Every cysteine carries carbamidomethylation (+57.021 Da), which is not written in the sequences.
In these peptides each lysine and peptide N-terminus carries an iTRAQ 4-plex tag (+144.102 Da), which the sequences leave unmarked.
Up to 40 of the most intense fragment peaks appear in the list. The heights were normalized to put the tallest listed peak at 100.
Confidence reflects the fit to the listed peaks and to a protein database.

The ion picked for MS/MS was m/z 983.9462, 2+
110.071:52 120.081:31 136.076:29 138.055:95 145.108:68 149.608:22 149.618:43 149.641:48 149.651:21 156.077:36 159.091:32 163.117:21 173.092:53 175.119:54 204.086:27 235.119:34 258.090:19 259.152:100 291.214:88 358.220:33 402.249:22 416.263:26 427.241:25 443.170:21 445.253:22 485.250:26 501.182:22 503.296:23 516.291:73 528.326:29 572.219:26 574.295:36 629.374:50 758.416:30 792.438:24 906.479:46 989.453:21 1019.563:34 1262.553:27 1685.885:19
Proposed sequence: NVSEMSWNFGGEYFR - 0.99
Chemical formula: C86[13C]3H123N22[15N]O26S
Mass error: -1.2 ppm
Explained intensity: 33%
Bond coverage: 8 of 14
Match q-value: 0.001
Protein: Sulfotransferase 2B1 (Sult2b1, O35400)
Taxon: Mus musculus
Measured neutral mass: 1965.878 Da
Order not fixed by the main ion series: S6-W7, N8-E12, Y13-F14
Peak annotations: 120.081 -> immonium F, 136.076 -> immonium Y, 145.108 -> cleaved tag, 159.091 -> immonium W, 175.119 -> y1, 259.152 -> b1, 358.220 -> b2, 427.241 -> b3-H2O, 445.253 -> b3, 485.250 -> y3, 574.295 -> b4, 989.453 -> y8, 1262.553 -> y10

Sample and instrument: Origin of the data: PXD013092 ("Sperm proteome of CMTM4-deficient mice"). The sample was sourced from Mus musculus. Sample conditions: material: sperm; itraq mix: Cmtm4 knockout and wild type. The proteins underwent trypsin digestion. Spectra from Q Exactive.